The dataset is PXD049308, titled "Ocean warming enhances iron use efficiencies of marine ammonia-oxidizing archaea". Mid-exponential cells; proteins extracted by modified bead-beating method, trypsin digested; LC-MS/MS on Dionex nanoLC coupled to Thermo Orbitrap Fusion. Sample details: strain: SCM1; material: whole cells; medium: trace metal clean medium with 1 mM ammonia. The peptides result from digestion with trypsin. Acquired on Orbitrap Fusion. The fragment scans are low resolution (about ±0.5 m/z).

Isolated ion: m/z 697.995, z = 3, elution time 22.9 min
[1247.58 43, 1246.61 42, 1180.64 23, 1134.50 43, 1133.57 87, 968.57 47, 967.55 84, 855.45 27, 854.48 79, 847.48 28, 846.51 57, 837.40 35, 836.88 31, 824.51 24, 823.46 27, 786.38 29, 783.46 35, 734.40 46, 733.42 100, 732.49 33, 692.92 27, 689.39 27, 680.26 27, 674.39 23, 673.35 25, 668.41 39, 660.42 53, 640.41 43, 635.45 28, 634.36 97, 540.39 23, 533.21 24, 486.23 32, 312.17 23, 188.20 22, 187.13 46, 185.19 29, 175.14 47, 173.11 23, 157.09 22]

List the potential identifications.
1) MLQHYETDDIIVTNEDR (prob. 99%)

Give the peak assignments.
157.09,y1-H2O
175.14,y1
533.21,y4
634.36,y5
635.45,y5 iso1
673.35,b5
680.26,b11²⁺
733.42,y6
734.40,y6 iso1
837.40,b14²⁺
846.51,y7
847.48,y7 iso1
1133.57,b9
1134.50,b9 iso1
1246.61,b10

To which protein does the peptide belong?
CBS domain containing protein (Nmar_0764, A9A4H1), residues 40 to 56.

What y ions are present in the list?
y1, y4, y5, y6 and y7.

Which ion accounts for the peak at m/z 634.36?
What appears at m/z 634.36 is y5, namely the last 5 residues (TNEDR), charge 1+.

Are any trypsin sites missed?
None were missed.